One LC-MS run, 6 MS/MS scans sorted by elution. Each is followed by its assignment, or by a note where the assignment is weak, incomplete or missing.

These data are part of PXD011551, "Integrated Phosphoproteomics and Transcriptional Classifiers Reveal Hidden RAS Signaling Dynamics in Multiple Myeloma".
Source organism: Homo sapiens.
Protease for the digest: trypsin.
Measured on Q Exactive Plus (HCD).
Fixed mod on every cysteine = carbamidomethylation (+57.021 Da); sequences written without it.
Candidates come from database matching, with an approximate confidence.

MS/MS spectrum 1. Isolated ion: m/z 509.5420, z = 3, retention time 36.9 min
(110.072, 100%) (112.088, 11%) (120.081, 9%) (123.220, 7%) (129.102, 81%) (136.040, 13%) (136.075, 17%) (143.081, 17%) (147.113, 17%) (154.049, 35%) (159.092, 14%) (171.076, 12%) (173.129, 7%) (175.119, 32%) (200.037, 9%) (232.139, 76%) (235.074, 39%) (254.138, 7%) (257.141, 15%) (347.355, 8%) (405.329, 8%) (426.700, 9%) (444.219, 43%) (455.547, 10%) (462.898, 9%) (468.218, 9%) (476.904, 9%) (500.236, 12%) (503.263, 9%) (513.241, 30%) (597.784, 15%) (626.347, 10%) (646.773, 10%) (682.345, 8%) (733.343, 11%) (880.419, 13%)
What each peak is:
| m/z | ion |
|---|---|
| 175.119 | y1 |
| 232.139 | y2 |
| 444.219 | y4 |
| 646.773 | y10++ |
| 235.074 | b2 |
| 513.241 | y5-H3PO4 |
| 597.784 | y10-H3PO4++ |
| 171.076 | b2-CH4SO |
| 110.072 | Imm-H |
| 112.088 | Imm-R-NH3 |
| 159.092 | Imm-W |
Assignment: SM(ox)WTEHKS(ph)PDGR
Chance of being right: 0.90
Calculated mass: 1525.6021 Da
Share of listed intensity explained: 51%
Residues whose order the peaks leave open: S1-M2, W3-S8, P9-D10

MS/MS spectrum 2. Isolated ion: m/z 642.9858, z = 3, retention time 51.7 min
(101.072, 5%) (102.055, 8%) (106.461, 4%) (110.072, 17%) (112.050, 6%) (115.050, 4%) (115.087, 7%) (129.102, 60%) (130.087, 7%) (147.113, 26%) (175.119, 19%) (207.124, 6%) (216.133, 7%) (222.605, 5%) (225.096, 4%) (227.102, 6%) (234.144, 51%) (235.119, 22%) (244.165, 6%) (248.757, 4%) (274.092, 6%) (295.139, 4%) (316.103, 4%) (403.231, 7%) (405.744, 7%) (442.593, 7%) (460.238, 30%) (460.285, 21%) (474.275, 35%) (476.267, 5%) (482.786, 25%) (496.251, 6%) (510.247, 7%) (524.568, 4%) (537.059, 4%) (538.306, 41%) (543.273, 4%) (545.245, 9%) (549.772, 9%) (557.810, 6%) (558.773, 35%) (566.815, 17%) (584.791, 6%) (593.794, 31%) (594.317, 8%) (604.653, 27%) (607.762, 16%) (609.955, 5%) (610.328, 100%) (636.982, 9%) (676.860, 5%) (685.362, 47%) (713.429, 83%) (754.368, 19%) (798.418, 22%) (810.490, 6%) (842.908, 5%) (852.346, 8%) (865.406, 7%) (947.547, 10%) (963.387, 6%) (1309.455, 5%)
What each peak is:
| m/z | ion |
|---|---|
| 147.113 | y1 |
| 234.144 | y2 |
| 460.238 | y4 |
| 852.346 | y8 |
| 607.762 | y11++ |
| 713.429 | b6 |
| 810.490 | b7 |
| 405.744 | b7++ |
| 947.547 | b8 |
| 474.275 | b8++ |
| 538.306 | b9++ |
| 566.815 | b10++ |
| 129.102 | y1-H2O |
| 130.087 | y1-NH3 |
| 216.133 | y2-H2O |
| 543.273 | y5-H3PO4 |
| 754.368 | y8-H3PO4 |
| 963.387 | y9-NH3 |
| 510.247 | y10-H3PO4++ |
| 558.773 | y11-H3PO4++ |
| 557.810 | b10-H2O++ |
| 685.362 | b13-H3PO4++ |
| 798.418 | b15-H3PO4++ |
| 610.328 | p-H3PO4+++ |
| 636.982 | p-H2O+++ |
| 207.124 | int. PH-CO |
| 227.102 | int. EP |
| 235.119 | int. PH |
| 101.072 | Imm-Q |
| 102.055 | Imm-E |
| 110.072 | Imm-H |
Assignment: KRVSLEPHQGPGT(ph)PESK
Chance of being right: 0.99
Calculated mass: 1925.9360 Da
Share of listed intensity explained: 73%
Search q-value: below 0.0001
Residues whose order the peaks leave open: K1-E6, P11-T13, P14-E15

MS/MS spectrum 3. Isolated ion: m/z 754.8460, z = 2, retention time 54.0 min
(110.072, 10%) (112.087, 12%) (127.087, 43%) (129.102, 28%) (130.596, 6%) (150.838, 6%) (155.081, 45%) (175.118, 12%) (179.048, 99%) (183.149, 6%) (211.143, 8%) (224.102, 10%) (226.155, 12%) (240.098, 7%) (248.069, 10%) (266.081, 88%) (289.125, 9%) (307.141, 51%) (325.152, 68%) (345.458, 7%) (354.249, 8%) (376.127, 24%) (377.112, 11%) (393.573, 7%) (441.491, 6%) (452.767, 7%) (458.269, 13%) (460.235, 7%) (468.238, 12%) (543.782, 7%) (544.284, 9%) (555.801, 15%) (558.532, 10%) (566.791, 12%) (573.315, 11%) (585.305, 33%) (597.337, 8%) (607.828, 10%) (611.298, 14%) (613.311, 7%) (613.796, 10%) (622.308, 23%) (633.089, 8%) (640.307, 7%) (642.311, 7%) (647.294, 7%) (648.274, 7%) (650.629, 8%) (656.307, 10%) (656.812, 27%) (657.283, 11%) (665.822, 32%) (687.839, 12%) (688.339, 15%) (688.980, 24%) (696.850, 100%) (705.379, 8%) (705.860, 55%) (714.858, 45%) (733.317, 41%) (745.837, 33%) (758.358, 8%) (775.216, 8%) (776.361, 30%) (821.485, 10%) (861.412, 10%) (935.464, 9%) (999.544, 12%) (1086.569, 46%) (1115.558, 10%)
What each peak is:
| m/z | ion |
|---|---|
| 179.048 | y1 |
| 266.081 | y2 |
| 733.317 | y6 |
| 861.412 | y7 |
| 1086.569 | y9 |
| 543.782 | y9++ |
| 155.081 | b2 |
| 648.274 | b6 |
| 1115.558 | b10 |
| 622.308 | b11++ |
| 665.822 | b12++ |
| 248.069 | y2-H2O |
| 376.127 | y3-H2O |
| 377.112 | y3-NH3 |
| 585.305 | y10-H3PO4++ |
| 224.102 | b3-H2O |
| 325.152 | b4-H3PO4 |
| 758.358 | b7-H2O |
| 573.315 | b11-H3PO4++ |
| 613.796 | b11-NH3++ |
| 656.812 | b12-H2O++ |
| 127.087 | a2 |
| 705.860 | p-H3PO4++ |
| 745.837 | p-H2O++ |
| 183.149 | int. PL-CO |
| 211.143 | int. PL |
| 226.155 | int. PK |
| 354.249 | int. PKK |
| 544.284 | y9++ 13C |
Assignment: GPST(ph)PKKPLEQSC
Chance of being right: 0.90
Competing matches: GPS(ph)TPKKPLEQSC (confidence 0.05)
Same sequence; the site is what is uncertain.
Calculated mass: 1507.6742 Da
Share of listed intensity explained: 57%
Residues whose order the peaks leave open: G1-P2, S3-T4, P5-K6, P8-E10

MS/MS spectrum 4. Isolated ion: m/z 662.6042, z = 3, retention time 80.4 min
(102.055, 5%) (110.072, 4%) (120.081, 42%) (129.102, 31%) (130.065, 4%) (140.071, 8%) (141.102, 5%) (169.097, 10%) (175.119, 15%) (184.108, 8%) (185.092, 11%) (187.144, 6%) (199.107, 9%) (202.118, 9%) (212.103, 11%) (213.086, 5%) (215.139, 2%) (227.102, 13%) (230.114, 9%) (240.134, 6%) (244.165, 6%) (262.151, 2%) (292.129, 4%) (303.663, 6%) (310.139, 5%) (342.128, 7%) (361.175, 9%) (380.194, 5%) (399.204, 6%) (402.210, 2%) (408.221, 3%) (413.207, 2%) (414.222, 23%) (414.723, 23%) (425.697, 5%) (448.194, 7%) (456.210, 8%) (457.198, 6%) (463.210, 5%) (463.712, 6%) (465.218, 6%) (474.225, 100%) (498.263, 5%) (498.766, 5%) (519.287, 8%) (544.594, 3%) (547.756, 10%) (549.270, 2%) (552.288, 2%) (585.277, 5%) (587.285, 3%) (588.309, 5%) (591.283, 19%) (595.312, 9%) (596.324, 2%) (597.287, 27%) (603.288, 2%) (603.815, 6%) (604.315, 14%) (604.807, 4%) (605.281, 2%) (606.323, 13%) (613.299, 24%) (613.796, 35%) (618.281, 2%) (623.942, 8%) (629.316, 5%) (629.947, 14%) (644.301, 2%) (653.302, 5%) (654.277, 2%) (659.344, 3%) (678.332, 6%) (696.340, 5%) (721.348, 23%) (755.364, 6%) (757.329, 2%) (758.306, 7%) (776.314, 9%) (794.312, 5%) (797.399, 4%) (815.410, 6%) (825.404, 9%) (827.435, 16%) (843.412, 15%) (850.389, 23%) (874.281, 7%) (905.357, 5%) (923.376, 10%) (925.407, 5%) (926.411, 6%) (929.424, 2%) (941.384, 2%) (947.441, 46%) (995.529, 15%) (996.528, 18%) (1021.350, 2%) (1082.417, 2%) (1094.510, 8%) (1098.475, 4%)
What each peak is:
| m/z | ion |
|---|---|
| 175.119 | y1 |
| 519.287 | y4 |
| 606.323 | y5 |
| 303.663 | y5++ |
| 721.348 | y6 |
| 361.175 | y6++ |
| 850.389 | y7 |
| 425.697 | y7++ |
| 947.441 | y8 |
| 474.225 | y8++ |
| 1094.510 | y9 |
| 547.756 | y9++ |
| 588.309 | y5-H2O |
| 929.424 | y8-H2O |
| 465.218 | y8-H2O++ |
| 825.404 | y15-H3PO4++ |
| 794.312 | b8-H3PO4 |
| 874.281 | b8-H2O |
| 941.384 | b9-H3PO4 |
| 1021.350 | b9-H2O |
| 629.947 | p-H3PO4+++ |
| 292.129 | int. GSF |
| 342.128 | int. PED |
| 102.055 | Imm-E |
| 120.081 | Imm-F |
Assignment: AS(ph)SRVS(ph)GSFPEDSSKER
Chance of being right: 0.40
Competing matches: AS(ph)S(ph)RVSGSFPEDSSKER (confidence 0.30); ASS(ph)RVS(ph)GSFPEDSSKER (confidence 0.15); ASSRVS(ph)GS(ph)FPEDSSKER (confidence 0.05)
Same sequence; the site is what is uncertain.

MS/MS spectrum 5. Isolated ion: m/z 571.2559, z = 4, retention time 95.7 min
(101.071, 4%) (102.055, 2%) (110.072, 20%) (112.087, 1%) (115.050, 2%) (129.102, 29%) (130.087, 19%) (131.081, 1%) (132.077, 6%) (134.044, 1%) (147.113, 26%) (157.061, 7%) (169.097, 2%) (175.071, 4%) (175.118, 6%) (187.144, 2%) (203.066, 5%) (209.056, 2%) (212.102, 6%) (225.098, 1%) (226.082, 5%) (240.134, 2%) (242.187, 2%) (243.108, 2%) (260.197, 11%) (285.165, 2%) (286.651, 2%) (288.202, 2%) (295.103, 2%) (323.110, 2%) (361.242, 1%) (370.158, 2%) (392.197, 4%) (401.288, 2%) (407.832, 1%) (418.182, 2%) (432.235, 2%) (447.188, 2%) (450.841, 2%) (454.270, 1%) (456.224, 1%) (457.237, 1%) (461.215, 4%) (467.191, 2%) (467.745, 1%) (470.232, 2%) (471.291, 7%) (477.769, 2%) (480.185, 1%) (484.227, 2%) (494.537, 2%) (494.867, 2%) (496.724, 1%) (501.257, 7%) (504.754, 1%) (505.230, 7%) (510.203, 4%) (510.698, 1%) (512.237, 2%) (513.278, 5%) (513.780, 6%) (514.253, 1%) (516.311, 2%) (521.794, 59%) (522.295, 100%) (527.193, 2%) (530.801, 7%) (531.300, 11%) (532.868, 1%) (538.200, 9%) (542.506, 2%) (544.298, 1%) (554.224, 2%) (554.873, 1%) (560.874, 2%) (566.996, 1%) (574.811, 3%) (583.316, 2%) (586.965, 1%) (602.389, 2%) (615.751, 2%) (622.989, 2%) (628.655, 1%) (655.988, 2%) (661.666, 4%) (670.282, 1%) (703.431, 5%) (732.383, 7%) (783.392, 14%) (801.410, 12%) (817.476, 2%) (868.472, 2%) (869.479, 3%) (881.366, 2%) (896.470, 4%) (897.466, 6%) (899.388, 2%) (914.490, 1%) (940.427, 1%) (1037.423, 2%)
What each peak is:
| m/z | ion |
|---|---|
| 147.113 | y1 |
| 260.197 | y2 |
| 361.242 | y3 |
| 602.389 | y5 |
| 703.431 | y6 |
| 817.476 | y7 |
| 477.769 | y8++ |
| 583.316 | y10++ |
| 203.066 | b2 |
| 670.282 | b6 |
| 527.193 | b13+++ |
| 560.874 | b14+++ |
| 129.102 | y1-H2O |
| 130.087 | y1-NH3 |
| 242.187 | y2-H2O |
| 471.291 | y4-H2O |
| 574.811 | y10-NH3++ |
| 370.158 | b7-H3PO4++ |
| 510.203 | b9-H3PO4++ |
| 615.751 | b11-H3PO4++ |
| 175.071 | a2 |
| 566.996 | p-NH3++++ |
| 457.237 | int. NTLQ |
| 101.071 | Imm-Q |
| 110.072 | Imm-H |
| 112.087 | Imm-R-NH3 |
Assignment: SDSHSRS(ph)LS(ph)PNHNTLQTLK
Chance of being right: 0.65
Competing matches: SDSHS(ph)RSLS(ph)PNHNTLQTLK (confidence 0.15); SDS(ph)HSRSLS(ph)PNHNTLQTLK (confidence 0.15)
Same sequence; the site is what is uncertain.

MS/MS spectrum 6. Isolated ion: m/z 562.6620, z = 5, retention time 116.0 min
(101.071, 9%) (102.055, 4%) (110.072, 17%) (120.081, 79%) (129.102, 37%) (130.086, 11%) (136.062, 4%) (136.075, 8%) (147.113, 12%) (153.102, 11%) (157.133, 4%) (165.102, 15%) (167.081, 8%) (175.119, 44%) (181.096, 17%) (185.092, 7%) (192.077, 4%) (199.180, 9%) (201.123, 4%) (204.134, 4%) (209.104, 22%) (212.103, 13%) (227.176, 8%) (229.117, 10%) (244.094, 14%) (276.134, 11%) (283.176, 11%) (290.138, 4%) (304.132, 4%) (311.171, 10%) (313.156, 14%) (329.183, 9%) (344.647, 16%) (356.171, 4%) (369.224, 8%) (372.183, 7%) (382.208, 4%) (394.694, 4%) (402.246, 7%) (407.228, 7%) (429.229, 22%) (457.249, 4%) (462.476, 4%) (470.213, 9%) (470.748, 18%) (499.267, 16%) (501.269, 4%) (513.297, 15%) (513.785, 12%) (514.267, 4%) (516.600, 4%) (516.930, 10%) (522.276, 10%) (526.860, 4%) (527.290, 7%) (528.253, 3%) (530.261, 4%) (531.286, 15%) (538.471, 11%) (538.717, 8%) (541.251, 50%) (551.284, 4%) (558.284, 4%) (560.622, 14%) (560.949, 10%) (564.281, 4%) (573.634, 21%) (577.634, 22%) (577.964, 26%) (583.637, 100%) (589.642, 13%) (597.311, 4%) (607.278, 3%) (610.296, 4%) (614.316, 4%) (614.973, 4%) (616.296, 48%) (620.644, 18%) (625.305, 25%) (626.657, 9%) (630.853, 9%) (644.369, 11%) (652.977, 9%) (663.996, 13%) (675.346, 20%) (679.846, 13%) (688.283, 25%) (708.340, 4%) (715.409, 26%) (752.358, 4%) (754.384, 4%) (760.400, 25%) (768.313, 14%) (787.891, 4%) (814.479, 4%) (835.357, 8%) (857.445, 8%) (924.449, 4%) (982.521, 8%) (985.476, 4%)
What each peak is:
| m/z | ion |
|---|---|
| 175.119 | y1 |
| 597.311 | y5 |
| 985.476 | y9 |
| 499.267 | y13+++ |
| 616.296 | y16+++ |
| 209.104 | b2 |
| 356.171 | b3 |
| 470.213 | b4 |
| 541.251 | b5 |
| 688.283 | b6 |
| 344.647 | b6++ |
| 835.357 | b7 |
| 101.071 | Imm-Q |
| 110.072 | Imm-H |
| 120.081 | Imm-F |
Assignment: AHFNAM(ox)FQPSS(ph)PTRRPGFSPTSHR
Chance of being right: 0.60
Competing matches: AHFNAM(ox)FQPS(ph)SPTRRPGFSPTSHR (confidence 0.15); AHFNAM(ox)FQPSSPTRRPGFS(ph)PTSHR (confidence 0.10)
Same sequence; the site is what is uncertain.